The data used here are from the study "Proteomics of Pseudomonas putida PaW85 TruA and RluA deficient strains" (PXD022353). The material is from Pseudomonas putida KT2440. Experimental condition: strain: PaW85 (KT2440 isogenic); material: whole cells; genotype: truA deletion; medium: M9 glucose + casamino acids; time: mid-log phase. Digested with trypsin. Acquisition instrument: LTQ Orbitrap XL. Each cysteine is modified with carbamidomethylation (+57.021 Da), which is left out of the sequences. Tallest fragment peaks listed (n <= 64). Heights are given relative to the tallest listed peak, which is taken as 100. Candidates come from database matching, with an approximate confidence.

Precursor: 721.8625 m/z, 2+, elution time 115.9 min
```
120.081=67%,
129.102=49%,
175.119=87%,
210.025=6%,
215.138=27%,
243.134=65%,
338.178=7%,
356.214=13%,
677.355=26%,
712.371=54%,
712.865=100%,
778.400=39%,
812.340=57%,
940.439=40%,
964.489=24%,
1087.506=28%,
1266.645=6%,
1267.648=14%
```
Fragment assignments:
175.119,y(1) +R
338.178,y(2) +Y
812.340,y(6)
940.439,y(7) +K
1087.506,y(8) +F
243.134,b(2) +EL
356.214,b(3) +L
215.138,a(2)
712.865,prec-H2O(2+)
120.081,immonium F
Candidate sequences:
1. ELLFKTEDEYR [near certain]
Modifications: none; Chemical formula: C65H99N15O22; Calculated monoisotopic mass: 1441.7089 Da; Explained intensity: 69%; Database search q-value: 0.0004; Protein match: Alginate biosynthesis protein AlgA (PP_1776, Q88M00); Residues: 61-71; Observed mass: 1441.710 Da; Residues whose order the peaks leave open: E1-L2, T6-E9